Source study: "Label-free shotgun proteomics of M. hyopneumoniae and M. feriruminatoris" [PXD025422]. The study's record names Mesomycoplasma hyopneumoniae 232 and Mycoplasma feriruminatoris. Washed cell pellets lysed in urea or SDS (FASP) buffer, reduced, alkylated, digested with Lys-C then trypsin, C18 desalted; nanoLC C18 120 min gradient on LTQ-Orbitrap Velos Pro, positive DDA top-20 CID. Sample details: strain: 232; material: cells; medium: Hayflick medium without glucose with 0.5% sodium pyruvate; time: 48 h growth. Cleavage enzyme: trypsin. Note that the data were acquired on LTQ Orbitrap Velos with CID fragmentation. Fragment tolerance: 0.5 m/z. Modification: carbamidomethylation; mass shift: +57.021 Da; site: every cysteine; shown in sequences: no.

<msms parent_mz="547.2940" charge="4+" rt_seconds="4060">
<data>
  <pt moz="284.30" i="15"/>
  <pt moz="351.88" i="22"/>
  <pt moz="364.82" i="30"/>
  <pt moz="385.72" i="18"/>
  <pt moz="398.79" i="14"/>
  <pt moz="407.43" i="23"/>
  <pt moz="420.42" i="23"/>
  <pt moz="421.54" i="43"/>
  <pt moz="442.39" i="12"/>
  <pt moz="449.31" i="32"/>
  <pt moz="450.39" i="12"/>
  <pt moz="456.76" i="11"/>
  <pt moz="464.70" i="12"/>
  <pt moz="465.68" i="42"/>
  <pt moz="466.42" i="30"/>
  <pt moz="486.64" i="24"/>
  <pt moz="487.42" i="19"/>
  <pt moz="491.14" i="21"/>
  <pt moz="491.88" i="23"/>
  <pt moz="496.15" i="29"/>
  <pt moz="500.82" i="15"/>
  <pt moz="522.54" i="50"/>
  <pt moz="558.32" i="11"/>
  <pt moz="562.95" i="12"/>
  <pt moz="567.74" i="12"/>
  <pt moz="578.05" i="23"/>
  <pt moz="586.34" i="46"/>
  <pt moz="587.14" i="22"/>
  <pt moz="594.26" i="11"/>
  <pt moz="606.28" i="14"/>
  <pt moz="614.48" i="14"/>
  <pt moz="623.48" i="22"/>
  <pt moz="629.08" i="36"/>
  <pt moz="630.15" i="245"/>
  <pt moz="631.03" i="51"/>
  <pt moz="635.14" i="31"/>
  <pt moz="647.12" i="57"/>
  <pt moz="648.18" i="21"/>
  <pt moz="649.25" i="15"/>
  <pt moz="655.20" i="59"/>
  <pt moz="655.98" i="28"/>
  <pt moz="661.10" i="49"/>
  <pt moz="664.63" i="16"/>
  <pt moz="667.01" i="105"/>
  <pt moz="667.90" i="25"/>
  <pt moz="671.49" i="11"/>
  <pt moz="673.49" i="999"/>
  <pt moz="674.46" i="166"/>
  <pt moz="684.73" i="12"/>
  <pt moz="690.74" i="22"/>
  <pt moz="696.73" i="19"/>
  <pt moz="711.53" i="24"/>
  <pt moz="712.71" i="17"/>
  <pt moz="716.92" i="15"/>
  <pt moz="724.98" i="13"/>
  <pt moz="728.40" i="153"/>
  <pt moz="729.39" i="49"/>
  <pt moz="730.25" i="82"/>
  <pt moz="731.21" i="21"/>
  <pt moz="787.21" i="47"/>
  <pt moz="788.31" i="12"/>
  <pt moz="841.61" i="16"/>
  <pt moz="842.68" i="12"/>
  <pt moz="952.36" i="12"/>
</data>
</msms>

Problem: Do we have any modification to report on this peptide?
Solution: Modifications to report: none.

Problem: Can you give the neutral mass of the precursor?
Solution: The m/z less the proton mass (1.00728), all multiplied by 4, is 2185.147 Da.

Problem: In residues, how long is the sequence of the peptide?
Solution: 19 residues.

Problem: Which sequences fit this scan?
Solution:
  VALSDQNLSSQLIDVHYRK (99%)

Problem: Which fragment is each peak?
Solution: 673.49 -> y11 2+, 630.15 -> y10 2+, 728.40 -> b7, 667.01 -> y17-H2O 3+ or y17-NH3 3+, 730.25 -> y12 2+, 729.39 -> b7 13C, 787.21 -> y13 2+, 466.42 -> y3

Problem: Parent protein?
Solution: Lipoprotein (mhp424, Q600N1, Mesomycoplasma hyopneumoniae), residues 159 to 177.